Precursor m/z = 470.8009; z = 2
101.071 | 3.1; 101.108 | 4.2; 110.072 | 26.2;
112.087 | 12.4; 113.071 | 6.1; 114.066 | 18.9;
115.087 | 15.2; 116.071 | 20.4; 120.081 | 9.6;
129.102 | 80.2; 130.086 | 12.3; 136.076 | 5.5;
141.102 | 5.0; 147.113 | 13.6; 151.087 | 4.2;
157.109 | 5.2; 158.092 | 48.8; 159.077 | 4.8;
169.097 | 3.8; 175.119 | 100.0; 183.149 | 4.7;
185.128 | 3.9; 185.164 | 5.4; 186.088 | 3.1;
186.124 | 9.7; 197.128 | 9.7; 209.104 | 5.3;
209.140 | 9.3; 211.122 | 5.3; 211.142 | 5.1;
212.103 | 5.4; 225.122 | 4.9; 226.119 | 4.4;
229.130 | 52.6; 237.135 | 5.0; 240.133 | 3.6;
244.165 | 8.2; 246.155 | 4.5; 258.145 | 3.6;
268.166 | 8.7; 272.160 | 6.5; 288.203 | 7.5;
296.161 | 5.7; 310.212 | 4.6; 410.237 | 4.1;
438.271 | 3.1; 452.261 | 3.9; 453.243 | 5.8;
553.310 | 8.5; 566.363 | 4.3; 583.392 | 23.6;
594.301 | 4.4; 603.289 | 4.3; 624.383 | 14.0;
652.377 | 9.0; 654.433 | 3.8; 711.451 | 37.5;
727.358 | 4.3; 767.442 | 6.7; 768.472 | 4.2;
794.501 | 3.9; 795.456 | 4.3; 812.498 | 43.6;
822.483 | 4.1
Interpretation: KTGAPLVVR - firm
Modifications: none | Mass error: +0.7 ppm | Share of listed intensity explained: 37% | Bond coverage: 5 of 8 | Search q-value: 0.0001 | Protein's organism: Neurospora crassa | Precursor neutral mass: 939.587 Da
Peak labels: 101.108 a1+, 112.087 R-NH3 immonium, 157.109 y1-H2O+, 158.092 y1-NH3+, 175.119 y1+, 226.119 internal GAP, 310.212 internal PLV, 566.363 y5-NH3+, 583.392 y5+, 654.433 y6+, 711.451 y7+, 812.498 y8+

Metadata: The sample under study is from Neurospora crassa. The sample: strain: FGSC 2489; genotype: wild type; medium: Vogel's salts, pre-grown on 2% sucrose; treatment: glucomannodextrins; dose: 2 mM; time: 2 minute. Protease for the digest: trypsin. Mass spectrometer: Q Exactive.